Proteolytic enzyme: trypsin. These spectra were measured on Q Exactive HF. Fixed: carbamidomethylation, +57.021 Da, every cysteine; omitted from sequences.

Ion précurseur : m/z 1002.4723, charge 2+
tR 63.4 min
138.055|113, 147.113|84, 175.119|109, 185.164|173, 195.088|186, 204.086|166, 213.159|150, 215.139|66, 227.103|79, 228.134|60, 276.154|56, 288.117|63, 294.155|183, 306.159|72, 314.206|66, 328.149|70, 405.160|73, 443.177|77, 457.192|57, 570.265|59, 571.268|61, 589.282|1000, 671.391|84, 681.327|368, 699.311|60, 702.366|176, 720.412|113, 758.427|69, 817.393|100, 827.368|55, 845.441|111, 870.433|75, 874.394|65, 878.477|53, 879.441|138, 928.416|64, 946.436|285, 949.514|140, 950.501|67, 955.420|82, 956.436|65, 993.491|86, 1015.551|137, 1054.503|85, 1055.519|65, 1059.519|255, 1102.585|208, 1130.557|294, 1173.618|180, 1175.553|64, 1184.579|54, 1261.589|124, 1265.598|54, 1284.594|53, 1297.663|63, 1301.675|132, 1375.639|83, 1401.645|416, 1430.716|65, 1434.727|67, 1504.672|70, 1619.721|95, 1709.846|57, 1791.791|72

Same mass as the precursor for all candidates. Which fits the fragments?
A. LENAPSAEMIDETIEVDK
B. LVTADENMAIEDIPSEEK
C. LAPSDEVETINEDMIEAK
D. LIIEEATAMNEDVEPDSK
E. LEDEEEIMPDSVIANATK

B fits best. b and y ions matched in the spectrum: 2 for A, 16 for B, 2 for C, 1 for D and 2 for E.

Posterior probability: 0.90
Assignments: {"147.11": "y1", "276.15": "y2", "589.28": "y5", "702.37": "y6", "817.39": "y7", "946.44": "y8", "1059.52": "y9", "1130.56": "y10", "1261.59": "y11", "1375.64": "y12", "1504.67": "y13", "1619.72": "y14", "1791.79": "y16", "213.16": "b2", "314.21": "b3", "874.39": "b8", "571.27": "y5-H2O", "185.16": "a2", "288.12": "int. TAD", "443.18": "int. PSEE"}
Apparently also in the isolation window: GHVFEEQQVAGTPMFVVK, charge 2, m/z 1002.01; its peaks: b2 195.09, b3 294.16, b5 570.27, b6 699.31, y6 720.41, b7 827.37, y8 878.48, y9 949.51, b8 955.42, y15 1709.85